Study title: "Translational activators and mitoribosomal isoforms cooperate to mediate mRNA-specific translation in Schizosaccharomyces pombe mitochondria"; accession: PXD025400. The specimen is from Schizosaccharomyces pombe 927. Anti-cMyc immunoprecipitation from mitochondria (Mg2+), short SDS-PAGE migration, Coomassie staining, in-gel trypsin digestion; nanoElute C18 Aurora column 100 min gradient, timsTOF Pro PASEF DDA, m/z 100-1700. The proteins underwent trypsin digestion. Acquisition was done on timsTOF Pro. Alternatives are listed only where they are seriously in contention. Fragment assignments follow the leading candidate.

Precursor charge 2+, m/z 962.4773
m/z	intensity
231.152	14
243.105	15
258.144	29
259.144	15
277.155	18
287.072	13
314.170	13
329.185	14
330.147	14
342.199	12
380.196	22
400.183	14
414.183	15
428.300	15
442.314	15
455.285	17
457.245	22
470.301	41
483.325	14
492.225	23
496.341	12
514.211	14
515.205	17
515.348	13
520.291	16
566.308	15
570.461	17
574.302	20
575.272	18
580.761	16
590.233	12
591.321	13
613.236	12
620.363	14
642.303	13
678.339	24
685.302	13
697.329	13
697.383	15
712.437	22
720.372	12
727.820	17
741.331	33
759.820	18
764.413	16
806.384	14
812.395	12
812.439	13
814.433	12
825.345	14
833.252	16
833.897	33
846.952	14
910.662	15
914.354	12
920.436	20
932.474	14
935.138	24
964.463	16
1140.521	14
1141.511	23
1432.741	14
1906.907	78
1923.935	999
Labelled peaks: no assignments
Peptide call: unassigned